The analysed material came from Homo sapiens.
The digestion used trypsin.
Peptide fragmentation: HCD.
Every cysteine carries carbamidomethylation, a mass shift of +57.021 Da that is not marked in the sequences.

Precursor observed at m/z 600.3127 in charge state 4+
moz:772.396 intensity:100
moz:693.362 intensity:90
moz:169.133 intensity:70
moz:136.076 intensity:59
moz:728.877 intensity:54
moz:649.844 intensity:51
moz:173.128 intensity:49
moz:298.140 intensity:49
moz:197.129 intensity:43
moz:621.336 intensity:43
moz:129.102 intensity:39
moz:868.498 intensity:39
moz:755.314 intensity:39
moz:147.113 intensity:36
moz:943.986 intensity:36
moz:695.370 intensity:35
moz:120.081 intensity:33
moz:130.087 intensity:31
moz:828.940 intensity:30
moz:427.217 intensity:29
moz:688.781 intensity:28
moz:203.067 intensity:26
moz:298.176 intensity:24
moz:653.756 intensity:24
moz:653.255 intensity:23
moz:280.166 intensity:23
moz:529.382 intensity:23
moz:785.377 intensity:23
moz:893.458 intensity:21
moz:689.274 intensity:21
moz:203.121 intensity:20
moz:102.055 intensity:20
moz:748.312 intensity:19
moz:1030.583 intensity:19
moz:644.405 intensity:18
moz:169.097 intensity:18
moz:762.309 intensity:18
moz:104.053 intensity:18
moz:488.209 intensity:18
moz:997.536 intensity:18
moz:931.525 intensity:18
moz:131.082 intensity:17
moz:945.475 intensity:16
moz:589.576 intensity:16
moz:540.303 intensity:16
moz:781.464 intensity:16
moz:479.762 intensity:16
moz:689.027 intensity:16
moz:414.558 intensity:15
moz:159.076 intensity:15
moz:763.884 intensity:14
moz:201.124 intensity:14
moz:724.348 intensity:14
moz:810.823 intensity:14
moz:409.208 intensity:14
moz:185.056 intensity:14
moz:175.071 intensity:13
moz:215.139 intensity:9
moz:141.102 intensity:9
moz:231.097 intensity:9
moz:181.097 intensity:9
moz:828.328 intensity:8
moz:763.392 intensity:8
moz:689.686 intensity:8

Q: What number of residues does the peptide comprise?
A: 22 residues long.

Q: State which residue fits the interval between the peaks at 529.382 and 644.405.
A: Spacing 115.023 -> aspartate (D), residue mass 115.027.

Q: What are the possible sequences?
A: {"DSIPVTELSASGPFESHDLLRK": 0.99}

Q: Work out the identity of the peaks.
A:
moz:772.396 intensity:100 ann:y14 2+
moz:693.362 intensity:90 ann:y12 2+
moz:169.133 intensity:70 ann:internal PV-CO
moz:136.076 intensity:59 ann:none
moz:728.877 intensity:54 ann:y13 2+
moz:649.844 intensity:51 ann:y11 2+
moz:173.128 intensity:49 ann:internal SI-CO
moz:298.140 intensity:49 ann:b3-H2O
moz:197.129 intensity:43 ann:internal PV
moz:621.336 intensity:43 ann:y10 2+
moz:129.102 intensity:39 ann:y1-H2O
moz:868.498 intensity:39 ann:y7
moz:755.314 intensity:39 ann:none
moz:147.113 intensity:36 ann:y1
moz:943.986 intensity:36 ann:y17 2+
moz:695.370 intensity:35 ann:none
moz:120.081 intensity:33 ann:imm F
moz:130.087 intensity:31 ann:y1-NH3
moz:828.940 intensity:30 ann:y15 2+
moz:427.217 intensity:29 ann:internal PVTE
moz:688.781 intensity:28 ann:none
moz:203.067 intensity:26 ann:b2
moz:298.176 intensity:24 ann:internal SIP
moz:653.756 intensity:24 ann:none
moz:653.255 intensity:23 ann:none
moz:280.166 intensity:23 ann:internal SIP-H2O
moz:529.382 intensity:23 ann:y4
moz:785.377 intensity:23 ann:none
moz:893.458 intensity:21 ann:y16 2+
moz:689.274 intensity:21 ann:none
moz:203.121 intensity:20 ann:none
moz:102.055 intensity:20 ann:imm E
moz:748.312 intensity:19 ann:none
moz:1030.583 intensity:19 ann:none
moz:644.405 intensity:18 ann:y5
moz:169.097 intensity:18 ann:none
moz:762.309 intensity:18 ann:none
moz:104.053 intensity:18 ann:none
moz:488.209 intensity:18 ann:none
moz:997.536 intensity:18 ann:y8
moz:931.525 intensity:18 ann:none
moz:131.082 intensity:17 ann:internal SA-CO
moz:945.475 intensity:16 ann:none
moz:589.576 intensity:16 ann:none
moz:540.303 intensity:16 ann:internal PVTEL
moz:781.464 intensity:16 ann:y6
moz:479.762 intensity:16 ann:none
moz:689.027 intensity:16 ann:none
moz:414.558 intensity:15 ann:y10 3+
moz:159.076 intensity:15 ann:internal SA
moz:763.884 intensity:14 ann:y14-NH3 2+
moz:201.124 intensity:14 ann:internal SI
moz:724.348 intensity:14 ann:b7-H2O
moz:810.823 intensity:14 ann:none
moz:409.208 intensity:14 ann:none
moz:185.056 intensity:14 ann:b2-H2O
moz:175.071 intensity:13 ann:a2
moz:215.139 intensity:9 ann:none
moz:141.102 intensity:9 ann:none
moz:231.097 intensity:9 ann:internal TE
moz:181.097 intensity:9 ann:none
moz:828.328 intensity:8 ann:none
moz:763.392 intensity:8 ann:y14-H2O 2+
moz:689.686 intensity:8 ann:none

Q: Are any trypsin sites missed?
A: Total missed: 1 (after R21).

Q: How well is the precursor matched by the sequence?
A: The deviation from the calculated m/z of 600.3117 is +1.7 ppm.

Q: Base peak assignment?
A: m/z: 772.396 | Ion: y14 2+ | Description: the last 14 residues (SASGPFESHDLLRK), charge 2+

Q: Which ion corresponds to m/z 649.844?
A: The ion observed at m/z 649.844 is y11 2+. It represents the last 11 residues (GPFESHDLLRK), charge 2+.